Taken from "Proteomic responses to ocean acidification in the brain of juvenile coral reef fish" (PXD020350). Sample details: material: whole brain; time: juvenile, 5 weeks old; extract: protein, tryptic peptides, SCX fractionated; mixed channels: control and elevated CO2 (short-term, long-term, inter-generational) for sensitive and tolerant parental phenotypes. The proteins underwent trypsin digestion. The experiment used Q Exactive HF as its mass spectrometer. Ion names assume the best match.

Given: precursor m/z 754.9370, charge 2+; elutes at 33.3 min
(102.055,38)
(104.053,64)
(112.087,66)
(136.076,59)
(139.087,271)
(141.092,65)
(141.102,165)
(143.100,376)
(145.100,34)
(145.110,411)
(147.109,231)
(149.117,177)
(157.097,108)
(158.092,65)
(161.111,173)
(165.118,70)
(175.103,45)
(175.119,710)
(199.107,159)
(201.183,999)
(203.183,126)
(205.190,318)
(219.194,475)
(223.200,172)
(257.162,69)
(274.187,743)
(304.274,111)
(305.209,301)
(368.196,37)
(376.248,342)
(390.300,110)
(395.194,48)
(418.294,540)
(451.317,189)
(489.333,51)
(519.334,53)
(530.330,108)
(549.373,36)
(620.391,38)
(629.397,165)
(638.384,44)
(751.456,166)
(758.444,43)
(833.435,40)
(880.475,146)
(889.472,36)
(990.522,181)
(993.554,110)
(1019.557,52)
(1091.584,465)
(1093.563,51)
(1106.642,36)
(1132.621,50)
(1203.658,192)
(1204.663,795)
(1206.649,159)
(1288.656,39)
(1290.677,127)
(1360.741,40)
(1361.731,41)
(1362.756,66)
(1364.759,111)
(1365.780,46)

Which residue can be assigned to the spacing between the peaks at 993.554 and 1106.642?
The distance between the peaks is 113.088, which fits the residue mass of leucine or isoleucine (L/I), 113.084.

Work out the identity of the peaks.
y1 = 175.119; y2 = 274.187; y5 = 629.397; y6 = 758.444; y7 = 889.472; y8 = 990.522; y9 = 1091.584; b1 = 418.294; b3 = 620.391; b5 = 880.475; b6 = 993.554; b7 = 1106.642; y1-17 = 158.092; y2-17 = 257.162; a1 = 390.300; imm(E) = 102.055; imm(M) = 104.053; imm(R-17) = 112.087

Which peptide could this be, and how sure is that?
(itraq8)-LTTMELLEVR (almost certain)

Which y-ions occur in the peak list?
y1, y2, y5, y6, y7, y8 and y9.

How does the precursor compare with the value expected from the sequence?
Error +0.5 ppm vs. calculated m/z 754.9366.